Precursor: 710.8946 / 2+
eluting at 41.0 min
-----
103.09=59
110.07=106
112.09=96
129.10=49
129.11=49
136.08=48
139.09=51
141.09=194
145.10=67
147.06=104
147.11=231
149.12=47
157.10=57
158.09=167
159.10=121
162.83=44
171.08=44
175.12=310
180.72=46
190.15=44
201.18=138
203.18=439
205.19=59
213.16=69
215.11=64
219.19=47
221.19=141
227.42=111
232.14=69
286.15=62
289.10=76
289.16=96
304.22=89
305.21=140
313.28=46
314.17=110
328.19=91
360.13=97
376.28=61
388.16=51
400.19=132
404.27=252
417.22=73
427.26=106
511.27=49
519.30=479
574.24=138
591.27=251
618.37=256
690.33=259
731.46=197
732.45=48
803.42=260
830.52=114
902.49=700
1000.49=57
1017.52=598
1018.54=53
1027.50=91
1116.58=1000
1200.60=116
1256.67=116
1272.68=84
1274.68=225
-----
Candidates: {"[iTRAQ8plex]-VDVLVC[Propionamide]NAGR": "fairly high, 90%"}
PTMs: an iTRAQ 8-plex tag on the N-terminus and propionamide on C6 | Theoretical neutral mass: 1419.7811 Da | Matched intensity: 53% | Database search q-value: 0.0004 | Source protein: Hydroxysteroid 17-beta dehydrogenase 1 (HSD17B1, A0A8C2P600) | Residues: 393-402
Ion assignments: y1 (175.12); y2 (232.14); y4 (417.22); y5 (591.27); y6 (690.33); y7 (803.42); y8 (902.49); y9 (1017.52); b1 (404.27); b2 (519.30); b3 (618.37); b4 (731.46); b5 (830.52); y1-17 (158.09); y2-17 (215.11); y3-17 (286.15); y4-17 (400.19); y5-17 (574.24); y9-17 (1000.49); a1 (376.28); VL internal (213.16); C[Propionamide]N internal (289.10); DVL internal (328.19); C[Propionamide]NA internal (360.13); VC[Propionamide]N internal (388.16); DVLV internal (427.26); immonium R-17 (112.09); immonium R (129.11)

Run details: Species: Capra hircus. Sample conditions: strain: Anhui white goat; material: ovary; itraq mix: prepubertal and pubertal ovaries. The proteins were cleaved with trypsin. Instrument for these spectra: Q Exactive HF.